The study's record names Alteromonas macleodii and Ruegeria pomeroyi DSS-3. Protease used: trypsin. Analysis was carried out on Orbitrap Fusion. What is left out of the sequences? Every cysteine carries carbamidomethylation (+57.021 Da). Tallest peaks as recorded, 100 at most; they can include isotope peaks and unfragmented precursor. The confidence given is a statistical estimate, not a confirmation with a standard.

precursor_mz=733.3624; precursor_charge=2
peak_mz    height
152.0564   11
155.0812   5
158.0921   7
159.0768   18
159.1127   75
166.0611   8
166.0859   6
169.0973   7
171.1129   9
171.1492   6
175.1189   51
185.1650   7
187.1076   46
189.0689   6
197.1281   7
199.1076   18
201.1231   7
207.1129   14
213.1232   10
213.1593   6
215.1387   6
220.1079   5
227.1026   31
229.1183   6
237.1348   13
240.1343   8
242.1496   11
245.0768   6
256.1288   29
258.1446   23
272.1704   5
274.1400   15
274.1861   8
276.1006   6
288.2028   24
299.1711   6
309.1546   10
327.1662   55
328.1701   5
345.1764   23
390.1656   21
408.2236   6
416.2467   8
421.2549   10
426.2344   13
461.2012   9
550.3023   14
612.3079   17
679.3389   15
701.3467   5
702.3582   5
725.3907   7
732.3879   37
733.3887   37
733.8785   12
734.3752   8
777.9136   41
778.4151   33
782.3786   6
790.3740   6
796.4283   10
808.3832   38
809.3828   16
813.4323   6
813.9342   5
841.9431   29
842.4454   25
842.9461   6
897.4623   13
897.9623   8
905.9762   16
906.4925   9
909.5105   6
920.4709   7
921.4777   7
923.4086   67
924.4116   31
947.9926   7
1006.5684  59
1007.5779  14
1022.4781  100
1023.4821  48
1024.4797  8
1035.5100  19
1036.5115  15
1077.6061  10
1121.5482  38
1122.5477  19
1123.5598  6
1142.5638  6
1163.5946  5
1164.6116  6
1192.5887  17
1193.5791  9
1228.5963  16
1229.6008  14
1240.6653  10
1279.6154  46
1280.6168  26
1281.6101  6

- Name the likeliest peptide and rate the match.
  SVSAVVDEEEFVR
Estimated probability: 0.99

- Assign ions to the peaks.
  y1	175.1189
y2	274.1861
y3	421.2549
y4	550.3023
y5	679.3389
y6	808.3832
y7	923.4086
y8	1022.4781
y9	1121.5482
y10	1192.5887
y11	1279.6154
b2	187.1076
b3	274.1400
b4	345.1764
y1-NH3	158.0921
y6-H2O	790.3740
b2-H2O	169.0973
b3-H2O	256.1288
b4-H2O	327.1662
b5-H2O	426.2344
a2	159.1127
int(SA)	159.0768
int(AV)	171.1129
int(VSA-H2O)	240.1343
int(DE)	245.0768
int(VSA)	258.1446
b4-H2O 13C	328.1701
y6 13C	809.3828
y7 13C	924.4116
y8 13C	1023.4821
y8 13C2	1024.4797
y9 13C	1122.5477
y9 13C2	1123.5598
y11 13C	1280.6168
y11 13C2	1281.6101

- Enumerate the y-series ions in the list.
  y1, y2, y3, y4, y5, y6, y7, y8, y9, y10 and y11.

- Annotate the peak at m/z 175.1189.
  m/z 175.1189 is assigned as y1, that is, the last residue (R), charge 1+.